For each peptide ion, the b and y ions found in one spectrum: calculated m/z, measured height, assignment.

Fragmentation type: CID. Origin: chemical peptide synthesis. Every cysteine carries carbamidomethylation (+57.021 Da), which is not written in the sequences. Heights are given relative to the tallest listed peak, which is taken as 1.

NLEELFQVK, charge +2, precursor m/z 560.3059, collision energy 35
228.13=0.25 (b2);
246.18=0.04 (y2);
261.16=0.04 (y4 2+);
317.70=0.02 (y5 2+);
357.18=0.16 (b3);
374.24=0.11 (y3);
446.74=0.04 (y7 2+);
486.22=0.10 (b4);
503.28=0.09 (y8 2+);
521.31=0.33 (y4);
599.30=0.15 (b5);
634.39=0.17 (y5);
746.37=0.09 (b6);
763.43=0.40 (y6);
874.43=0.09 (b7);
892.48=1.00 (y7);
973.50=0.12 (b8)

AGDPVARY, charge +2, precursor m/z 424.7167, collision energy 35
129.07=0.06 (b2);
182.08=0.12 (y1);
244.09=0.57 (b3);
303.17=0.97 (y5 2+);
334.18=0.07 (b7 2+);
338.18=0.12 (y2);
341.15=0.06 (b4);
360.69=0.50 (y6 2+);
389.20=0.02 (y7 2+);
409.22=0.16 (y3);
440.21=0.08 (b5);
508.29=0.08 (y4);
511.25=0.09 (b6);
605.34=1.00 (y5);
667.35=0.16 (b7);
720.37=0.11 (y6);
777.39=0.03 (y7)

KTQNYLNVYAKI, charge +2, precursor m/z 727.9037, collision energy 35
230.15=0.02 (b2);
260.20=0.16 (y2);
331.23=0.14 (y3);
354.21=0.03 (y6 2+);
358.21=0.02 (b3);
410.75=0.01 (y7 2+);
431.72=0.01 (b7 2+);
472.25=0.05 (b4);
481.26=0.07 (b8 2+);
494.30=0.25 (y4);
549.30=0.04 (y9 2+);
562.79=0.03 (b9 2+);
593.37=0.09 (y5);
598.31=0.07 (b10 2+);
613.33=0.02 (y10 2+);
635.31=0.08 (b5);
662.36=0.77 (b11 2+);
663.86=0.10 (y11 2+);
707.41=0.15 (y6);
748.40=0.10 (b6);
820.49=0.15 (y7);
862.44=0.13 (b7);
961.51=0.43 (b8);
983.56=0.10 (y8);
1097.60=0.13 (y9);
1124.57=0.42 (b9);
1195.61=1.00 (b10);
1225.66=0.10 (y10);
1323.71=0.02 (b11);
1326.71=0.25 (y11)

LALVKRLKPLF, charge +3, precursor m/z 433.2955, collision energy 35
166.09=0.02 (y1);
185.13=0.05 (b2);
376.22=0.02 (y3);
451.30=0.04 (y7 2+);
500.84=0.13 (y8 2+);
510.36=0.02 (b9 2+);
557.38=1.00 (y9 2+);
566.90=0.09 (b10 2+);
592.90=0.28 (y10 2+)

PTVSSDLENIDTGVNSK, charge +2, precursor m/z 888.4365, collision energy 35
298.18=0.05 (b3);
348.19=0.27 (y3);
385.21=0.08 (b4);
447.26=0.08 (y4);
472.24=0.04 (b5);
474.24=0.02 (y9 2+);
504.28=0.25 (y5);
587.27=0.31 (b6);
595.31=0.03 (y11 2+);
605.33=0.69 (y6);
696.34=0.03 (y13 2+);
700.35=0.12 (b7);
720.35=1.00 (y7);
739.85=0.03 (y14 2+);
789.39=0.15 (y15 2+);
829.39=0.25 (b8);
833.44=0.32 (y8);
839.91=0.04 (y16 2+);
943.44=0.14 (b9);
947.48=0.78 (y9);
1056.52=0.42 (b10);
1076.52=0.72 (y10);
1171.55=0.50 (b11);
1189.61=0.51 (y11);
1272.60=0.11 (b12);
1304.63=0.28 (y12);
1329.62=0.03 (b13);
1391.66=0.27 (y13);
1428.69=0.16 (b14);
1478.70=0.44 (y14);
1542.73=0.07 (b15);
1577.77=0.13 (y15);
1629.76=0.03 (b16);
1678.81=0.01 (y16)

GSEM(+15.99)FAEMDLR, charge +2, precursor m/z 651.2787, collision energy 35
288.20=0.50 (y2);
403.23=1.00 (y3);
421.14=0.12 (b4);
514.73=0.19 (y8 2+);
534.27=0.77 (y4);
568.21=0.35 (b5);
579.25=0.27 (y9 2+);
622.77=0.12 (y10 2+);
639.24=0.31 (b6);
663.31=0.81 (y5);
734.35=0.92 (y6);
768.29=0.38 (b7);
881.42=0.69 (y7);
899.33=0.31 (b8);
1014.35=0.31 (b9);
1028.45=0.27 (y8);
1127.44=0.23 (b10)

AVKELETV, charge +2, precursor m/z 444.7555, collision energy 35
171.11=0.25 (b2);
219.13=0.42 (y2);
299.21=0.05 (b3);
348.18=0.28 (y3);
359.70=0.01 (y6 2+);
386.22=0.39 (b7 2+);
409.24=0.09 (y7 2+);
428.25=0.06 (b4);
461.26=0.02 (y4);
541.33=0.49 (b5);
590.30=0.13 (y5);
670.38=0.64 (b6);
718.40=1.00 (y6);
771.42=0.54 (b7);
817.47=0.01 (y7)